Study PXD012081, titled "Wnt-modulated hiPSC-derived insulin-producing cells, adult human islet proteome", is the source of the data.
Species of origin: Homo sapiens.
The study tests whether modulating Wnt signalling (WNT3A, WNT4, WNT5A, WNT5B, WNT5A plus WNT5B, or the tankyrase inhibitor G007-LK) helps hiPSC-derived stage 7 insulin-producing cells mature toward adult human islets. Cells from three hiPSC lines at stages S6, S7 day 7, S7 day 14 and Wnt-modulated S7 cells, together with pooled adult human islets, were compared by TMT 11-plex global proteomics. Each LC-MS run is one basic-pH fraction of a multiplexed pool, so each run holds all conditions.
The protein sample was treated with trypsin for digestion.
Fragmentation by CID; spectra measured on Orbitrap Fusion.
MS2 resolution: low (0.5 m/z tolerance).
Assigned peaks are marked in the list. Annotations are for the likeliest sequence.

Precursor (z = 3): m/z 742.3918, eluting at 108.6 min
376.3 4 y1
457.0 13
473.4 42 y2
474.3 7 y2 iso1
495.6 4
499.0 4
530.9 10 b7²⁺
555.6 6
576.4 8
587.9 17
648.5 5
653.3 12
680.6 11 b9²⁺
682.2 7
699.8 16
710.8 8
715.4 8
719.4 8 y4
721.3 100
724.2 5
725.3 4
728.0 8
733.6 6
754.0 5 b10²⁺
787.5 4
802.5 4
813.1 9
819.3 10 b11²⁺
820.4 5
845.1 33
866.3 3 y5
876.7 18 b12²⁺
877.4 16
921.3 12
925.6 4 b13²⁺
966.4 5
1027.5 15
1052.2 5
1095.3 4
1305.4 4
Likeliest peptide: [+229.1629]-RM[+15.9949]NTLQAIWM[+15.9949]MDPK[+229.1629], secure, 98%
Modified residues: a TMT 6/10/11-plex tag on the N-terminus, oxidation on M2, oxidation on M10 and a TMT 6/10/11-plex tag on K14 | Molecular formula: C91[13C]8H163N23[15N]2O26S3 | Calculated monoisotopic mass: 2224.1572 Da | Matched intensity: 26% | Bonds covered: 6 of 13 | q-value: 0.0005 | Protein: Heat shock protein 75 kDa, mitochondrial (TRAP1, Q12931) | Location: 291-304 | Taxon: Homo sapiens | Observed mass: 2224.154 Da